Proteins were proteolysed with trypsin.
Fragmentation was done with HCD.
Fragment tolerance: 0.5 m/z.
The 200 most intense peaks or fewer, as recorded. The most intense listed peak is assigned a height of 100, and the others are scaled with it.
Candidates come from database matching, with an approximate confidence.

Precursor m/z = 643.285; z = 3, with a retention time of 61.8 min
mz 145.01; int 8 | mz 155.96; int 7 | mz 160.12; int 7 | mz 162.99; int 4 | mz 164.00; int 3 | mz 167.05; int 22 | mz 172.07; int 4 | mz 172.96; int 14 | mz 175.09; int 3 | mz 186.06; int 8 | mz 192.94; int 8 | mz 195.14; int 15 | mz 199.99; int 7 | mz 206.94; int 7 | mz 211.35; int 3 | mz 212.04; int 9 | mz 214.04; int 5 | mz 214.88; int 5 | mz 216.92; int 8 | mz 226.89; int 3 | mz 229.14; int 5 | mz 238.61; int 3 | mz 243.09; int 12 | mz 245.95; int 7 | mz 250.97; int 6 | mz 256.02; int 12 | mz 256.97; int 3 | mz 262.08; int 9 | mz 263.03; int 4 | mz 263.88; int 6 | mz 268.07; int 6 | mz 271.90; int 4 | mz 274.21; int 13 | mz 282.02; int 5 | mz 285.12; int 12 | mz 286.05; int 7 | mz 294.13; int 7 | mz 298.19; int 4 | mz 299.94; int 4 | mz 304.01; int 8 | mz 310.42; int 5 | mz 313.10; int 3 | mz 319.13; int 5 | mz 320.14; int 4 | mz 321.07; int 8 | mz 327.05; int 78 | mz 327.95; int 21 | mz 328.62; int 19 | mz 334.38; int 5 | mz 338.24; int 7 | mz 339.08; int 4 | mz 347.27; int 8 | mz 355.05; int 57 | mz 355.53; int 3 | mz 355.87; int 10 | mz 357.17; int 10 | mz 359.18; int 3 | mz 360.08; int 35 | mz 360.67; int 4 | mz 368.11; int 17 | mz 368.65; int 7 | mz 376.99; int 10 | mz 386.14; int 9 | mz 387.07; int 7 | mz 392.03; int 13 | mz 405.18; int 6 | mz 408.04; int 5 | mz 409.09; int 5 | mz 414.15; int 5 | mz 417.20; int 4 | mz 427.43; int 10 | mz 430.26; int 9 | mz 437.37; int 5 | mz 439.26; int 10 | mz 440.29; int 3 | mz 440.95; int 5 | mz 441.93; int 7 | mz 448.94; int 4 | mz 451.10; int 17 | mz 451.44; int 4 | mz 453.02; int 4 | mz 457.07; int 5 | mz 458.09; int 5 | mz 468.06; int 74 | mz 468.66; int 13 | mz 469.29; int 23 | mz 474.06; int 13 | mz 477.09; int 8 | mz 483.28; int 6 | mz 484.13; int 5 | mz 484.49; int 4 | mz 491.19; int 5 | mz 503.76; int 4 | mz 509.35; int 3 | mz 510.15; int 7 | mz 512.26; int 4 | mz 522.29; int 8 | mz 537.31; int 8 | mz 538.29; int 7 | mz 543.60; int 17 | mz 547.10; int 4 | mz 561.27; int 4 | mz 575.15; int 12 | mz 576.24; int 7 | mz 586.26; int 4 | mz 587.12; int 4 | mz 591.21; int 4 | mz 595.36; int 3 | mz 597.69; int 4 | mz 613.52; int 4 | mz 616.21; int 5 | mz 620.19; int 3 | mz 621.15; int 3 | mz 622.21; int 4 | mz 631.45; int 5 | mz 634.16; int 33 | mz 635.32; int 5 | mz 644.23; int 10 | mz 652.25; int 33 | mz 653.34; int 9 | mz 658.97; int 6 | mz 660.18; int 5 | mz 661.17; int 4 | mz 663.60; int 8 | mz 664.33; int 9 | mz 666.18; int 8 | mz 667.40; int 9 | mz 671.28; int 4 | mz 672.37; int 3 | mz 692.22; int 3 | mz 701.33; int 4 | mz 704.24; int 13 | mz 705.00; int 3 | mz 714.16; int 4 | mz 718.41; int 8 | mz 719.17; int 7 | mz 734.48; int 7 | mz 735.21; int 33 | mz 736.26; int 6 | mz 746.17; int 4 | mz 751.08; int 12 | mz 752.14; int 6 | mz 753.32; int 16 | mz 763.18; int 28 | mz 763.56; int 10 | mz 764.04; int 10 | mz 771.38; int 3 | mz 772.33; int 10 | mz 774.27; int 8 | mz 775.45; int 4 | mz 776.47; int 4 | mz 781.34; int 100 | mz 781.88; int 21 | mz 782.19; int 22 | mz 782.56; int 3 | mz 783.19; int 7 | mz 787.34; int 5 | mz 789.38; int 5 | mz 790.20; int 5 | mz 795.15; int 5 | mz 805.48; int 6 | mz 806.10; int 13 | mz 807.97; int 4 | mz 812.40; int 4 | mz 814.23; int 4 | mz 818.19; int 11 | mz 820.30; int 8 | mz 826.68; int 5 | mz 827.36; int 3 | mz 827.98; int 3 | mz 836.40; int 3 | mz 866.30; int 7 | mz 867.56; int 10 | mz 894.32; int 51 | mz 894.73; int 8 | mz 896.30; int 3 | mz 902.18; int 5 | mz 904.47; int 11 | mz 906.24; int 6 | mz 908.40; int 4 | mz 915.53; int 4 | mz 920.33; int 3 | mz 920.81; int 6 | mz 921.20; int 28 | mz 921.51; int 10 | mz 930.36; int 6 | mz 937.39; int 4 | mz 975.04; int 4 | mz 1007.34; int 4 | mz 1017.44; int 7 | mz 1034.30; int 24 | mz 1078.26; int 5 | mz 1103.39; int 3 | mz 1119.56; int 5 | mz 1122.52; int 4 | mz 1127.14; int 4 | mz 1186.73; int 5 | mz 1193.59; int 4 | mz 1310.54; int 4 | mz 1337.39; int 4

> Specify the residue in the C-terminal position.
Asparagine (N).

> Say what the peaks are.
a1 167.05
y2-NH3 172.96
b1 195.14
y3 or a2 327.05
b2 355.05
y6^2+ 368.11
b3 468.06
y4 474.06
y5 575.15
b5-H2O 634.16
b5-H2O 13C 635.32
b5 652.25
b5 13C 653.34
y6 735.21
y6 13C 736.26
b6-H2O 763.18
b6 781.34
y7 806.10
y15^2+ 867.56
b7 894.32
y8 921.20
b8 1007.34
y9 1034.30
b9 1122.52

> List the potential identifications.
(cam)-HC(cam)LPSELLDAC(cam)TFHGN (confidence 0.85)

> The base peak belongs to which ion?
m/z 781.34, ion b6, the first 6 residues (HCLPSE), charge 1+.